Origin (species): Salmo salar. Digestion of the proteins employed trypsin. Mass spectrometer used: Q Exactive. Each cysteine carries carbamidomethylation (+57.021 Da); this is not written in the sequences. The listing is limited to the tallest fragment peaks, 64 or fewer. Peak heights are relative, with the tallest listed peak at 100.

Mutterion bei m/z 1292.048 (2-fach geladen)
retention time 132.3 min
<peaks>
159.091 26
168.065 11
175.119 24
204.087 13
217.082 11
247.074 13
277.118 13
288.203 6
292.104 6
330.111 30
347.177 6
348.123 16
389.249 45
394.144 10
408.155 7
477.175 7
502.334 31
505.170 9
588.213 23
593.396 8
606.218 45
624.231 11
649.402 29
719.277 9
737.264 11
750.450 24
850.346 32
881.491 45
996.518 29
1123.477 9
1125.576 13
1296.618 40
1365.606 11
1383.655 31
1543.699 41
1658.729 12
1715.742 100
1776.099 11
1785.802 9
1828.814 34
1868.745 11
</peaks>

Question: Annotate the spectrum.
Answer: 175.119: y1 +R | 288.203: y2 +L | 389.249: y3 +T | 502.334: y4 +L | 649.402: y5 +F | 750.450: y6 +T | 881.491: y7 +M | 996.518: y8 +D | 1296.618: y11 +GNE | 1383.655: y12 +S | 1543.699: y13 +C | 1658.729: y14 +D | 1715.742: y15 +G | 1828.814: y16 +L | 277.118: b2 +EF | 408.155: b3 +M | 624.231: b5 +DT | 505.170: b4-H2O | 606.218: b5-H2O | 737.264: b6-H2O | 850.346: b7-H2O | 217.082: internal DT | 247.074: internal MD | 330.111: internal MDT-H2O | 348.123: internal MDT | 394.144: internal FMD

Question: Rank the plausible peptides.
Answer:
  EFMDTMLGDCSGNEDMTFLTLR (prob. 99%)

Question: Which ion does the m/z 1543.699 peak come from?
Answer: m/z 1543.699 = y13; the last 13 residues (CSGNEDMTFLTLR), charge 1+.